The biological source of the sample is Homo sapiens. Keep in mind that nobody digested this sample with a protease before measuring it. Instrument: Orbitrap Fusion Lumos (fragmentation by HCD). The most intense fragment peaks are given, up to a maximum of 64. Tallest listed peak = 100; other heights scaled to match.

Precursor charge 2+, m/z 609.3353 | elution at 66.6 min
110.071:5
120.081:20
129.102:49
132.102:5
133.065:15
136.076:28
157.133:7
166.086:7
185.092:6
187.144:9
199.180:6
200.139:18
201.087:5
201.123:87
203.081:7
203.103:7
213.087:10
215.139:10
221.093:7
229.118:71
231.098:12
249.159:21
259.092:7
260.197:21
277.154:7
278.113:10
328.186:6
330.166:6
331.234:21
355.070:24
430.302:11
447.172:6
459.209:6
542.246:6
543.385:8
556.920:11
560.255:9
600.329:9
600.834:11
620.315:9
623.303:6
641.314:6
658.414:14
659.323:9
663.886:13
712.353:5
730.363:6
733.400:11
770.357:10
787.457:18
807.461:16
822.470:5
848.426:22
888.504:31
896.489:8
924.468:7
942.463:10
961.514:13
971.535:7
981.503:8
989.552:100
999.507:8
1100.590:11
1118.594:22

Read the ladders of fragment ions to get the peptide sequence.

The precursor sits at m/z 609.3353 with charge 2+, so the neutral mass is 1216.656 Da.

The y ions, taken from the C-terminus, build up from water plus a proton (19.018):
y1 132.102: +113.084 = L/I
y2 260.197: +128.095 = K
y3 331.234: +71.037 = A
y4 430.302: +99.068 = V
y5 543.385: +113.083 = L/I
y6 658.414: +115.029 = D
y7 787.457: +129.043 = E
y8 888.504: +101.047 = T
y9 989.552: +101.048 = T
y10 1118.594: +129.042 = E
Beyond the last y ion, up to the whole peptide (MH+): 99.07 = V

b ions, from the N-terminus, starting at a proton (1.007):
b2 229.118: +228.111 = a mass that would fit D + L/I, or E + V, or M + P
b3 330.166: +101.048 = T
b5 560.255: +230.089 = a mass that would fit E + T, or M + V

The matched peptide reads VETTEDLVAKL and has a calculated mass of 1216.655 Da. Telling L from I takes more than these masses.

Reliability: near certain, 99%
Peaks accounted for: y1 = 132.102 | y2 = 260.197 | y3 = 331.234 | y4 = 430.302 | y5 = 543.385 | y6 = 658.414 | y7 = 787.457 | y8 = 888.504 | y9 = 989.552 | y10 = 1118.594 | b2 = 229.118 | b3 = 330.166 | b5 = 560.255 | y9-18 = 971.535 | y10-18 = 1100.590 | b5-18 = 542.246 | b7-18 = 770.357 | a2 = 201.123 | prec-18^2+ = 600.329 | internal TT-18 = 185.092 | internal AK = 200.139 | internal TT = 203.103 | internal ET-18 = 213.087 | internal ET = 231.098 | internal DLV = 328.186 | internal TTED = 447.172 | internal TEDL = 459.209 | prec-18^2+ 13C = 600.834